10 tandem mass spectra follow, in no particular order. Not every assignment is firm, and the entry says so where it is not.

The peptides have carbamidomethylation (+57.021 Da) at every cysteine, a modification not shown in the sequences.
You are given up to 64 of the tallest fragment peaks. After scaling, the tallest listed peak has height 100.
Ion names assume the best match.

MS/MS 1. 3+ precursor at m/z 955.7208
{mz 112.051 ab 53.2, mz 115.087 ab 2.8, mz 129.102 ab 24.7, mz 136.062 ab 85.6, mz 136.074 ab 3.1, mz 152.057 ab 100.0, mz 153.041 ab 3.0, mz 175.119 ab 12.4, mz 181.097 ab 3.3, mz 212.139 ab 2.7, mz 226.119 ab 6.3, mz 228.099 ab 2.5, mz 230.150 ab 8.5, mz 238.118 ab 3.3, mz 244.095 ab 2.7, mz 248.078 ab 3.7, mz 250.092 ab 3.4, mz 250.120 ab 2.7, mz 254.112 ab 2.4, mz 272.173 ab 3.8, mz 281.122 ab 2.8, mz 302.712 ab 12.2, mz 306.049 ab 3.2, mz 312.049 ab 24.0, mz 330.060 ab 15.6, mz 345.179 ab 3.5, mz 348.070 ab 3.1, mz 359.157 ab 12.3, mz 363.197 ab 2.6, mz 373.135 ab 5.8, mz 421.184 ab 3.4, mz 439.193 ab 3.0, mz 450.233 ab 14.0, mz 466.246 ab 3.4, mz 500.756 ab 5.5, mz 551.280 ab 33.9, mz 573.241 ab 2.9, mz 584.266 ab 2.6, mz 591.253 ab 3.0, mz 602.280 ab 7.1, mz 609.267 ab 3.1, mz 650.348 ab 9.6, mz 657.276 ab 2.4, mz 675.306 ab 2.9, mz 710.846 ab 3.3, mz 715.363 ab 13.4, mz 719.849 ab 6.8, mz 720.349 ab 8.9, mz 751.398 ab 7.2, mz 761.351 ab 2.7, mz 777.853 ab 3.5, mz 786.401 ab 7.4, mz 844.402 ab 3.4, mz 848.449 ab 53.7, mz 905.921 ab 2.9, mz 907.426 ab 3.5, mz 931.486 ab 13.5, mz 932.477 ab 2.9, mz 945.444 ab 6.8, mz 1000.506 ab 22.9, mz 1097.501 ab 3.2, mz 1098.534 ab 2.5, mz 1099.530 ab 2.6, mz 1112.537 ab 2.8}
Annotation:
mz,ion
848.449,y8
551.280,y5
450.233,y4
931.486,y9-H3PO4
715.363,b7
175.119,y1
650.348,y6
230.150,b2
751.398,y7
602.280,b6
945.444,b9
373.135,internal DGAE
345.179,b3
777.853,y16-H3PO4++
466.246,y9-H3PO4++
844.402,b8
609.267,y11++
932.477,y9-H3PO4 isotope
212.139,b2-H2O
244.095,internal DGA
363.197,y3
584.266,b6-H2O
Plausible peptides:
- TKDGAEIETST(+79.97)PGGS(+79.97)GTST(+79.97)PTVTSSTR [doubtful, 35%]
- TKDGAEIETS(+79.97)T(+79.97)PGGSGTST(+79.97)PTVTSSTR [doubtful, 20%]
- TKDGAEIETS(+79.97)TPGGS(+79.97)GTST(+79.97)PTVTSSTR [doubtful, 20%]
- TKDGAEIETS(+79.97)TPGGSGTS(+79.97)T(+79.97)PTVTSSTR [doubtful, 10%]
The site of the modification is ambiguous.

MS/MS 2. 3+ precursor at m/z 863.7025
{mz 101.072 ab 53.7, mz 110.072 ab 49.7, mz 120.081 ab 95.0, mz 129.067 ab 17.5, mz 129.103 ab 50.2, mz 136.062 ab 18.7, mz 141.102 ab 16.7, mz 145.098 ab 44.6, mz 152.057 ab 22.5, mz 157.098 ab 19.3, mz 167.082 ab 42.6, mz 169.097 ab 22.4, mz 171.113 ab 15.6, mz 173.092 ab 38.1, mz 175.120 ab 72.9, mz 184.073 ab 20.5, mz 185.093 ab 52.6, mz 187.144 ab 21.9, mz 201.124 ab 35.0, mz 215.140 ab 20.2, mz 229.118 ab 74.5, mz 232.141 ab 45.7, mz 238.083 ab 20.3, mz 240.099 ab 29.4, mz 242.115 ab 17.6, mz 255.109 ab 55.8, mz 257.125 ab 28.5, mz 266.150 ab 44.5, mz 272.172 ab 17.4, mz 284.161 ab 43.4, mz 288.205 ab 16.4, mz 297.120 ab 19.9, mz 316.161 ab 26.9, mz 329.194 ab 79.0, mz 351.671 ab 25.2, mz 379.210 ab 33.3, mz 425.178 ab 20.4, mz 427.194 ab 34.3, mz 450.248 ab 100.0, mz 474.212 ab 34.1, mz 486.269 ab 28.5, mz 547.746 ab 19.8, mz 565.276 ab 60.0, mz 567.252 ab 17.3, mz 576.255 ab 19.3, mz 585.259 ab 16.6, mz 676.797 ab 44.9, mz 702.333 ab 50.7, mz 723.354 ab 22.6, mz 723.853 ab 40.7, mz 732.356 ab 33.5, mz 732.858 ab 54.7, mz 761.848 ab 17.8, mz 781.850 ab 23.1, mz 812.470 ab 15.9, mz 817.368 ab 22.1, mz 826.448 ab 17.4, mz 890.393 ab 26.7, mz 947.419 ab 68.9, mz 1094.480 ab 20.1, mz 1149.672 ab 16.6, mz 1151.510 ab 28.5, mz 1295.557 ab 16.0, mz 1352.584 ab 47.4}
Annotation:
mz,ion
450.248,y4
120.081,Imm-F
175.120,y1
947.419,y9
565.276,y5
101.072,Imm-Q
702.333,y6
110.072,Imm-H
1352.584,y14
232.141,y2
676.797,y14++
145.098,a2
173.092,b2
427.194,b5-H2O
474.212,y9++
379.210,y3
257.125,internal QQ
1151.510,y11
890.393,y8
351.671,y6++
817.368,y17-NH3++
1094.480,y10
547.746,y10++
576.255,y11++
761.848,y16++
242.115,b3-H2O
567.252,y11-H2O++
585.259,b7-H3PO4
1295.557,y13
171.113,internal GL
Plausible peptides:
- TASGQS(+79.97)AQQQGLGGSGFGGMHDAFGR [tentative, 50%]
- TAS(+79.97)GQSAQQQGLGGSGFGGMHDAFGR [tentative, 45%]
The site of the modification is ambiguous.

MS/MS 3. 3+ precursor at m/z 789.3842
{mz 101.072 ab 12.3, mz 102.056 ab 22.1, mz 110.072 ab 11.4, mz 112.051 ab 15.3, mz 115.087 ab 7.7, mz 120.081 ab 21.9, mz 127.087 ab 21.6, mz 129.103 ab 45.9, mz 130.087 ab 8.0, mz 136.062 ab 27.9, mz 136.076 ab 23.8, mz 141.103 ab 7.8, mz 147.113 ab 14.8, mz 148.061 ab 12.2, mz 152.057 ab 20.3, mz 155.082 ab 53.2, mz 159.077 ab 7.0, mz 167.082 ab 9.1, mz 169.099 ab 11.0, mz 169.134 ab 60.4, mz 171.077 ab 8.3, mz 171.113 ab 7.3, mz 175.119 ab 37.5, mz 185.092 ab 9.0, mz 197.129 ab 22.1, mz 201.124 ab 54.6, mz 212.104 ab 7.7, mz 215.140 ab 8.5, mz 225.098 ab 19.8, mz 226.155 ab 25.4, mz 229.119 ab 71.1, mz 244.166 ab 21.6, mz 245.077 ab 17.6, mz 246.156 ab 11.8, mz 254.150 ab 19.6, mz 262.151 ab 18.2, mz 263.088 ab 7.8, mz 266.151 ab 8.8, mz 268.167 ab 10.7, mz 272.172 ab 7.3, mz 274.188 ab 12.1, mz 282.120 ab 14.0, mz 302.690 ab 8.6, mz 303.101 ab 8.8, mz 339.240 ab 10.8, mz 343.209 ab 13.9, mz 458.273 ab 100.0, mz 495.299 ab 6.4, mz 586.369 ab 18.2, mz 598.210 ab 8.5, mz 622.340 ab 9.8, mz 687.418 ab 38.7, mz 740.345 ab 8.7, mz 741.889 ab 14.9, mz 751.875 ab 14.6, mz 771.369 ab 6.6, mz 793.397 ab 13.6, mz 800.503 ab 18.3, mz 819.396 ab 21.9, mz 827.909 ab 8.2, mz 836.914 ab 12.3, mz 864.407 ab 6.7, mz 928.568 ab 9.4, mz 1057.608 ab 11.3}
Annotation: -
Plausible peptides: no peptide assigned

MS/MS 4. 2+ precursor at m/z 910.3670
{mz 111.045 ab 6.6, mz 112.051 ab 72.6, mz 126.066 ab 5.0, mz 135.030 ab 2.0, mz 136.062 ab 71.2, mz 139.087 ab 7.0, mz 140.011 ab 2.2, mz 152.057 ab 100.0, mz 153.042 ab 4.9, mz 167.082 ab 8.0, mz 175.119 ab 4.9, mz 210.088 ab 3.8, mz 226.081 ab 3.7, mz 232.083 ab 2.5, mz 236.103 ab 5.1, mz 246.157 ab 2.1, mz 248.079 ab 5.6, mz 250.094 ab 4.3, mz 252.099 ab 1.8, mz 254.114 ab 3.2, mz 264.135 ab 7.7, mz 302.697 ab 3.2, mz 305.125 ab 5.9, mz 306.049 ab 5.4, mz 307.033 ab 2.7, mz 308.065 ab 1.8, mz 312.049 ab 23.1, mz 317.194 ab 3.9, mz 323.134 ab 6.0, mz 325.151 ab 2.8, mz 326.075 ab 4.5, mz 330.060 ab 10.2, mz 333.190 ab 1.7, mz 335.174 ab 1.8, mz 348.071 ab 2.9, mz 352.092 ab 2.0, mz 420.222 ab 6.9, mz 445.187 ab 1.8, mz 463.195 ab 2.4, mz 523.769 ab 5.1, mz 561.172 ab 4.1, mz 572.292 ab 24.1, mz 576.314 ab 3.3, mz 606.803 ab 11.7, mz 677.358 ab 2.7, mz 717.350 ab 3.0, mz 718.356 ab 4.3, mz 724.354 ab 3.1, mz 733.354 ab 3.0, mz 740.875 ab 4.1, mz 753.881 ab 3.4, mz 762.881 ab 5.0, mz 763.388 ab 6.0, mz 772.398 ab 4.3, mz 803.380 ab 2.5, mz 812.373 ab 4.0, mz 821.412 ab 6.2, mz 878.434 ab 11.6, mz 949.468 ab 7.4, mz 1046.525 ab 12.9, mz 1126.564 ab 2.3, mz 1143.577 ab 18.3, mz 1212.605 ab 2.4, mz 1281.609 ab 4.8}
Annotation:
mz,ion
572.292,y13++
1143.577,y13
1046.525,y12
606.803,y14-H3PO4++
878.434,y10
949.468,y11
420.222,y4
821.412,y9
523.769,y12++
175.119,y1
326.075,b3
576.314,y6
325.151,b4-H3PO4
677.358,y7
1212.605,y14-H3PO4
246.157,y2
352.092,internal SS(+79.97)P
308.065,b3-H2O
333.190,y3
Plausible peptides:
- ASS(+79.97)PSS(+79.97)PPAGGSTGVSSAR [leaning, 75%]
- AS(+79.97)SPSS(+79.97)PPAGGSTGVSSAR [doubtful, 20%]
The site of the modification is ambiguous.

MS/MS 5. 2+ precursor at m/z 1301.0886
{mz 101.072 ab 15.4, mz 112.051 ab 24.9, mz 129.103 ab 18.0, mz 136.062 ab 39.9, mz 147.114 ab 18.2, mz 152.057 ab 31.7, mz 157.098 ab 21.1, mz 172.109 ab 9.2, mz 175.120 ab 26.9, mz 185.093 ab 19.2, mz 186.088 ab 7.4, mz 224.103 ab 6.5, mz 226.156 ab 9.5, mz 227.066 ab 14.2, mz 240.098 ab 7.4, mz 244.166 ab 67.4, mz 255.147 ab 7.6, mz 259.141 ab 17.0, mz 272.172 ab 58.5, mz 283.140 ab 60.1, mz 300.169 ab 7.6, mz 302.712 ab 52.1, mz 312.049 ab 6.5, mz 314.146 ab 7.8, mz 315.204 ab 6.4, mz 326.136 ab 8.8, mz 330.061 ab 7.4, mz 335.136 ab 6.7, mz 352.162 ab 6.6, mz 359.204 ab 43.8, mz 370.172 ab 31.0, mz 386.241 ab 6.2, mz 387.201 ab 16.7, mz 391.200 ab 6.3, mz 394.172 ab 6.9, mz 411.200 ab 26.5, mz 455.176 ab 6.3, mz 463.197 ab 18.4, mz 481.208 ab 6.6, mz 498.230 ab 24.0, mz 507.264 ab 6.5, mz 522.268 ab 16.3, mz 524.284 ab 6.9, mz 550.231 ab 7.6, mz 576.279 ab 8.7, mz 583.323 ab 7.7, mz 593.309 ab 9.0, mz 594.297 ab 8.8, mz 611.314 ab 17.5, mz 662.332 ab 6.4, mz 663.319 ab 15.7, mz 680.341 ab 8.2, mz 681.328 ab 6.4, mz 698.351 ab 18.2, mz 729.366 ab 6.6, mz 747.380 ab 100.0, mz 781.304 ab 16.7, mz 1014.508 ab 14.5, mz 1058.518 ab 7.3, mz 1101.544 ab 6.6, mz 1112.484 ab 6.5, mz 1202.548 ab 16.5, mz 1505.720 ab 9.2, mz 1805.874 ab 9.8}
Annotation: -
Plausible peptides: no reliable match

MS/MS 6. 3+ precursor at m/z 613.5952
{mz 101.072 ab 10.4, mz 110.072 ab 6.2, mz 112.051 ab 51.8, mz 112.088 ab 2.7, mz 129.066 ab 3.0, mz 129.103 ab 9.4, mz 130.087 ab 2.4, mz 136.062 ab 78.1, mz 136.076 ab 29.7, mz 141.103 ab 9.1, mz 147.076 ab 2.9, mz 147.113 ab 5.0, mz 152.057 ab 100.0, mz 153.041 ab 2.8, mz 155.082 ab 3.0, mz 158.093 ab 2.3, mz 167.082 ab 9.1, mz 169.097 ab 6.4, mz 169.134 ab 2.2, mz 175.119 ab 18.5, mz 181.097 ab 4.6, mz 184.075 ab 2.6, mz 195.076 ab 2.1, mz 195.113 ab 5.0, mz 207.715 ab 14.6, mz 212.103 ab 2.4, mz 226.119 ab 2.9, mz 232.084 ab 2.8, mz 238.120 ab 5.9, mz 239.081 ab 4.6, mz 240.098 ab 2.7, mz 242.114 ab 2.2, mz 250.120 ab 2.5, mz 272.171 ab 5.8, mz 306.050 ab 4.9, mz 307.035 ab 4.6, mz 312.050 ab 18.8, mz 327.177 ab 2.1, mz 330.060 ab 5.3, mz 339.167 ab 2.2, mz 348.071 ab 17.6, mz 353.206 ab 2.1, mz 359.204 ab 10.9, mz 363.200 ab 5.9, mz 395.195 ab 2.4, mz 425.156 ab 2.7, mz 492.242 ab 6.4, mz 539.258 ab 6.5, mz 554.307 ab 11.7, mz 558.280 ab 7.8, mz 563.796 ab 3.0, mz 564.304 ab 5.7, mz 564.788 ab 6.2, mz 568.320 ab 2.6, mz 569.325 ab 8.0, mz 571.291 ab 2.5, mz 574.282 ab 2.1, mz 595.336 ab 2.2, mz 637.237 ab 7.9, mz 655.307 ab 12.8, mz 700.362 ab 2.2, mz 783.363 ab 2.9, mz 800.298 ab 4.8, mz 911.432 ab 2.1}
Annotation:
mz,ion
136.076,Imm-Y
175.119,y1
655.307,y5
101.072,Imm-Q
637.237,b5
539.258,b5-H3PO4
492.242,y4
363.200,y3
800.298,b6
783.363,y6
112.088,Imm-R-NH3
425.156,b3
158.093,y1-NH3
911.432,y7
327.177,b3-H3PO4
Plausible peptides:
- TRS(+79.97)PDYQQQYESTR [fairly confident, 85%]
- T(+79.97)RSPDYQQQYESTR [doubtful, 10%]
The site of the modification is ambiguous.
Theoretical neutral mass: 1837.7632 Da

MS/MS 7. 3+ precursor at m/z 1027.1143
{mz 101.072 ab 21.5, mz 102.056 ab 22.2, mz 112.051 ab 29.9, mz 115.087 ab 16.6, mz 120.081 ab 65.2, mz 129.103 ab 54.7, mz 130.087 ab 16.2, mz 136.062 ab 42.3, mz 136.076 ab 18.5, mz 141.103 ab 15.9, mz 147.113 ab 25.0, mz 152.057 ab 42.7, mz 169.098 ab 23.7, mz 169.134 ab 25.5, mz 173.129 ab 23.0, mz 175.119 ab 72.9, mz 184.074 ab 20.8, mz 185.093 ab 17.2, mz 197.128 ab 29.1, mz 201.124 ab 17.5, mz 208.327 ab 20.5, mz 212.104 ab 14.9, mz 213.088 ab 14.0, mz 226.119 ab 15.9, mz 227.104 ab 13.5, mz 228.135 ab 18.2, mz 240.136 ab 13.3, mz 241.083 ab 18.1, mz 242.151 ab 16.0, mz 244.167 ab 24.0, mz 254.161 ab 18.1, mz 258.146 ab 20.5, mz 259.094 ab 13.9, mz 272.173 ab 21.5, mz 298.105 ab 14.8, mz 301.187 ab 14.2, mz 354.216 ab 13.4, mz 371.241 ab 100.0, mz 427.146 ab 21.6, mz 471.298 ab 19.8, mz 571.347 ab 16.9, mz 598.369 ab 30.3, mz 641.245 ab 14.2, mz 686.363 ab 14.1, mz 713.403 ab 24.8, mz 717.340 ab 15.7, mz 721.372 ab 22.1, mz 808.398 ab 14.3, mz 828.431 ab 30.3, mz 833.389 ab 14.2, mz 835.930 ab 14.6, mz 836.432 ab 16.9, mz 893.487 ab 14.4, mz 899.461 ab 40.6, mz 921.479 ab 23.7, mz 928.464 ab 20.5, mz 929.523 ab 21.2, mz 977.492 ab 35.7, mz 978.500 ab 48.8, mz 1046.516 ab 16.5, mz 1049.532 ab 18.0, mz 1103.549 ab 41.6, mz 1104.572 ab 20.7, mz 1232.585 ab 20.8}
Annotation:
mz,ion
371.241,y3
175.119,y1
120.081,Imm-F
978.500,b10
1103.549,y10
899.461,y8
598.369,y5
828.431,y7
713.403,y6
921.479,b9
102.056,Imm-E
721.372,b7
101.072,Imm-Q
1232.585,y11
258.146,internal SLG
254.161,b2
1049.532,b11
1046.516,y9
242.151,internal LGA
717.340,b15-H3PO4++
893.487,a9
808.398,b8
354.216,y3-NH3
240.136,internal SLG-H2O
Plausible peptides:
- PRGPPSESLGAAS(+79.97)EDEGEEGFADDQVPVR with an M+1 precursor [confident, 99%]
Theoretical neutral mass: 3077.3251 Da

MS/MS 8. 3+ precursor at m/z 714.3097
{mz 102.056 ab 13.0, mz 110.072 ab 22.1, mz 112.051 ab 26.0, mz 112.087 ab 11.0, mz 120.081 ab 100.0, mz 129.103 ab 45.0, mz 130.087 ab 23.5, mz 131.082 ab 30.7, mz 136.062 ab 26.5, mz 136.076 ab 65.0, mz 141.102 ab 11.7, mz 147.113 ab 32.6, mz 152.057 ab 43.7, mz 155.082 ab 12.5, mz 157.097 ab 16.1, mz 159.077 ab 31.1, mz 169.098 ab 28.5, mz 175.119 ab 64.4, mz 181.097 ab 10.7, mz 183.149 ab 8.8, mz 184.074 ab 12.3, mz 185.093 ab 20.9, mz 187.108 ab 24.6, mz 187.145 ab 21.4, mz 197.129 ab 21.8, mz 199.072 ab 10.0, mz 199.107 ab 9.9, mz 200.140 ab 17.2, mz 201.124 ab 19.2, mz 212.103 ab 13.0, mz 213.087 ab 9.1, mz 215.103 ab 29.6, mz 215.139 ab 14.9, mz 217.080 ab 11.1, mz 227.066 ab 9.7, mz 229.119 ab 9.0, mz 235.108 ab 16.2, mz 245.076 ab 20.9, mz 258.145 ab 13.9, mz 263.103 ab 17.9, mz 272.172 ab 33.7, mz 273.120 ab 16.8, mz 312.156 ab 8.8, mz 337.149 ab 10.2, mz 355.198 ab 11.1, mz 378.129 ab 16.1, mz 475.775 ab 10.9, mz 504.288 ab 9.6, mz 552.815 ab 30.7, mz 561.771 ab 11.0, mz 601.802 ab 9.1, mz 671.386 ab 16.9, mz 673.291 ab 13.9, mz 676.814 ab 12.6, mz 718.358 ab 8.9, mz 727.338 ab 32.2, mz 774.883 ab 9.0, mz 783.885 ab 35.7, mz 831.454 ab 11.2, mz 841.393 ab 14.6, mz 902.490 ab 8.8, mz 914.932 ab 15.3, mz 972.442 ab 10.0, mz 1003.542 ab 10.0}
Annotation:
mz,ion
120.081,Imm-F
136.076,Imm-Y
175.119,y1
783.885,y13-H3PO4++
727.338,y12-H3PO4++
215.103,b2
187.108,a2
378.129,internal DFD
914.932,y15-H3PO4++
841.393,y14-H3PO4++
102.056,Imm-E
676.814,y11-H3PO4++
355.198,y5++
112.087,Imm-R-NH3
561.771,y9-H3PO4++
972.442,y16-H3PO4++
Plausible peptides:
- VDFDLTTES(+79.97)ETNSQYRR [tentative, 60%]
- VDFDLTTESET(+79.97)NSQYRR [doubtful, 30%]
The site of the modification is ambiguous.

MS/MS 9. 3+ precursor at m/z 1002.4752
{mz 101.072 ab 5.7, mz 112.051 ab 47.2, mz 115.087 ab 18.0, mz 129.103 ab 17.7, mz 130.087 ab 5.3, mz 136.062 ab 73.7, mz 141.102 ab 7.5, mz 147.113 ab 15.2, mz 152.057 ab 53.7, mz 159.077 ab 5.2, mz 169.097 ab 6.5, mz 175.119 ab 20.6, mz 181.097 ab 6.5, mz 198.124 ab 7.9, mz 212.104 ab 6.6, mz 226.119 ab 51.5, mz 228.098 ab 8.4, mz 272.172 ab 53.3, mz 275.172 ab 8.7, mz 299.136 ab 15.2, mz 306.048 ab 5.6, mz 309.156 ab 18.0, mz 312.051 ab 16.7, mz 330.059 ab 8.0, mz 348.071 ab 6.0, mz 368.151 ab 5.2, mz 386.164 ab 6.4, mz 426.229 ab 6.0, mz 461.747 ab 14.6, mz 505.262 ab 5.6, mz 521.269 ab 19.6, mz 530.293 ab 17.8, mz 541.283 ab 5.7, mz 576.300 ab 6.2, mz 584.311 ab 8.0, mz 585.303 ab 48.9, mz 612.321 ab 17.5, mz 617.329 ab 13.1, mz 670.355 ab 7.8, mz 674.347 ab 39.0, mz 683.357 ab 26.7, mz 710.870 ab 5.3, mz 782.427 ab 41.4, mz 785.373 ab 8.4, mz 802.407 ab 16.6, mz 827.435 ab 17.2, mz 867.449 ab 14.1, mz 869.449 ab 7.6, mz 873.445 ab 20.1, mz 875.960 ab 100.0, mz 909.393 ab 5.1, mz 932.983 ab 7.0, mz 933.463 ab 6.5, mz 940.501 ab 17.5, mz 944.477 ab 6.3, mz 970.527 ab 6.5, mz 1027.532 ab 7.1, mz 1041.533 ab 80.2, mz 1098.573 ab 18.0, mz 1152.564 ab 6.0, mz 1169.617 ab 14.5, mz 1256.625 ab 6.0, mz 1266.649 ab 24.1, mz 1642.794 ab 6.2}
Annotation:
mz,ion
1041.533,y12
226.119,internal PQ
585.303,y13++
782.427,b8
674.347,y8
683.357,b7
1266.649,y14
873.445,y10
521.269,y12++
1098.573,b12
530.293,y6
129.103,y1-H2O
940.501,b10
612.321,b6
802.407,y9
147.113,y1
299.136,internal GSGP
461.747,b10-H2O++
617.329,y7
275.172,y3
785.373,y9-NH3
198.124,internal PQ-CO
869.449,b9
141.102,internal PA-CO
1027.532,b11
169.097,internal PA
944.477,y11
576.300,y13-H2O++
426.229,b9-H2O++
1256.625,b14
1152.564,y13-NH3
101.072,Imm-Q
541.283,b5
505.262,b11-H2O++
710.870,y16-H3PO4++
130.087,y1-NH3
159.077,internal SA
Plausible peptides:
- RGQQAAAVSASASASGSAT(+79.97)PQPAAQGSGPTGAK [tentative, 45%]
- RGQQAAAVSASASASGS(+79.97)ATPQPAAQGSGPTGAK [doubtful, 20%]
- RGQQAAAVSASASAS(+79.97)GSATPQPAAQGSGPTGAK [doubtful, 20%]
- RGQQAAAVSASAS(+79.97)ASGSATPQPAAQGSGPTGAK [doubtful, 15%]
The site of the modification is ambiguous.

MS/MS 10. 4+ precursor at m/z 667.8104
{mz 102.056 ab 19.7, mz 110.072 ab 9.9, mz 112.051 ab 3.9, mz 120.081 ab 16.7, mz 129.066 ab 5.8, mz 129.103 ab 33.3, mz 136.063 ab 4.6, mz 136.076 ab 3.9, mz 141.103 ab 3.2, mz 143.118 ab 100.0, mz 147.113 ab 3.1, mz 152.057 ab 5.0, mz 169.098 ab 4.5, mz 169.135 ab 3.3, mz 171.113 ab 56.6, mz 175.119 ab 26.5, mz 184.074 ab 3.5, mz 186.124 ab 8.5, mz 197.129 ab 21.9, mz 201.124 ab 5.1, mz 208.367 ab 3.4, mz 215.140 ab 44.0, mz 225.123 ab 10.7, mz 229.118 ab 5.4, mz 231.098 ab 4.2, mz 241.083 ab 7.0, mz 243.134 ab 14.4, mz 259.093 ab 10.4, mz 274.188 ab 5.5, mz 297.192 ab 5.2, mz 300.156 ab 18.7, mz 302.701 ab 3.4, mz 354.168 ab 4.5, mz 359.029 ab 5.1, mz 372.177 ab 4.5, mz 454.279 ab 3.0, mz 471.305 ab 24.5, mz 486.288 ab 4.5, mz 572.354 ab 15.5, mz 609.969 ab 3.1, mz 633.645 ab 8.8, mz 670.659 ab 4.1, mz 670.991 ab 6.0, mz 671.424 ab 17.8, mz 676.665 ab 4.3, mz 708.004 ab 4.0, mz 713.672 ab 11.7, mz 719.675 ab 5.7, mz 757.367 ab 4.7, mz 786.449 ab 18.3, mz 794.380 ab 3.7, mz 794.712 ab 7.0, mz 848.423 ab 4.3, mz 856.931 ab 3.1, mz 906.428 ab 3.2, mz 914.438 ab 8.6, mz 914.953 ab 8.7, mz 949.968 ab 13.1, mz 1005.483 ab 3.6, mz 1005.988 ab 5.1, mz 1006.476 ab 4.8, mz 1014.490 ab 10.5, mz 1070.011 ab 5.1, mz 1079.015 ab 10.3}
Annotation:
mz,ion
143.118,a2
171.113,b2
215.140,internal EI-CO
175.119,y1
471.305,y4
102.056,Imm-E
300.156,b3
786.449,y7
671.424,y6
572.354,y5
243.134,internal EI
949.968,y17-H3PO4++
225.123,internal EI-H2O
1014.490,y18-H3PO4++
259.093,internal EE
1079.015,y19-H3PO4++
186.124,internal GK
241.083,internal EE-H2O
229.118,internal VE
297.192,internal PAK
201.124,internal VT
372.177,internal EIE
354.168,internal EIE-H2O
169.098,internal PA
486.288,y9++
231.098,internal EE-CO
141.103,internal PA-CO
856.931,y15-H3PO4++
454.279,y4-NH3
Plausible peptides:
- AVEIEEADS(+79.97)EREEEGKDVTPAKR with an M+1 precursor [confident, 99%]
Theoretical neutral mass: 2666.2072 Da

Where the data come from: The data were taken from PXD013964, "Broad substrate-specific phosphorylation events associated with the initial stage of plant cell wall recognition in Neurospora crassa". Origin (species): Neurospora crassa. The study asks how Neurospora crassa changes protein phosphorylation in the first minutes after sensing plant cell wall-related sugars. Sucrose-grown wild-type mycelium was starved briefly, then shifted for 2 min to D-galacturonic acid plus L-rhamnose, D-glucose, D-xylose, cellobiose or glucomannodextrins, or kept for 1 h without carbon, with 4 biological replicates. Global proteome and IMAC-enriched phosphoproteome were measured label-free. The peptides were measured on Q Exactive.